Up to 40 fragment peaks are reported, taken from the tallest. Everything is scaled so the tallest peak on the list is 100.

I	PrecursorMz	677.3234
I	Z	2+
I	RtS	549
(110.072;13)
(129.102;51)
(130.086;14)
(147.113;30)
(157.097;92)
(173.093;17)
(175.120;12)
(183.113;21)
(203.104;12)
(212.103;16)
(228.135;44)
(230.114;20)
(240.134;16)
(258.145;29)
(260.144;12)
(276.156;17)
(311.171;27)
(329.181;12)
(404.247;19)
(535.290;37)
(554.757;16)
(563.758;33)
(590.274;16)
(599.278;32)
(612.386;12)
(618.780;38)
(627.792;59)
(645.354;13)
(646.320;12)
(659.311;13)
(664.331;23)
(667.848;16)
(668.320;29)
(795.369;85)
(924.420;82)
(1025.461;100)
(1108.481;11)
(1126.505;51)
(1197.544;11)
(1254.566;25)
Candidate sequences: {"VGATTEMEMKEK": "near certain"}
PTMs: none | Chemical formula: C55H96N14O21S2 | Calculated monoisotopic mass: 1352.6316 Da | Bonds covered: 11 of 11 | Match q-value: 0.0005 | Residues whose order the peaks leave open: none
Peaks accounted for: 147.11 (y1 +K) | 276.16 (y2 +E) | 404.25 (y3 +K) | 535.29 (y4 +M) | 664.33 (y5 +E) | 795.37 (y6 +M) | 924.42 (y7 +E) | 1025.46 (y8 +T) | 1126.51 (y9 +T) | 563.76 (y9^2) | 1197.54 (y10 +A) | 599.28 (y10^2) | 1254.57 (y11 +G) | 627.79 (y11^2) | 157.10 (b2 +VG) | 228.14 (b3 +A) | 329.18 (b4 +T) | 130.09 (y1-NH3) | 258.15 (y2-H2O) | 646.32 (y5-H2O) | 1108.48 (y9-H2O) | 554.76 (y9-H2O^2) | 590.27 (y10-H2O^2) | 618.78 (y11-H2O^2) | 311.17 (b4-H2O) | 129.10 (a2) | 668.32 (precursor-H2O^2) | 173.09 (int(AT)) | 203.10 (int(TT)) | 212.10 (int(GAT-H2O)) | 230.11 (int(GAT)) | 260.14 (int(MK))

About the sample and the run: Environmental isolates cultivated from high-altitude Andean lakes were identified by tandem mass spectrometry proteotyping and compared with 16S rRNA gene sequencing. This dataset holds the shotgun proteome of isolate SS13, a potential new genus related to Chromatiaceae/Alteromonadaceae, searched against a Rheinheimera pan-proteome and its own genome-derived database. Conditions of this sample: organism: unclassified Chromatiaceae bacterium; strain: isolate SS13; material: cells. Enzyme: trypsin. Tandem mass spectra were obtained on Q Exactive HF.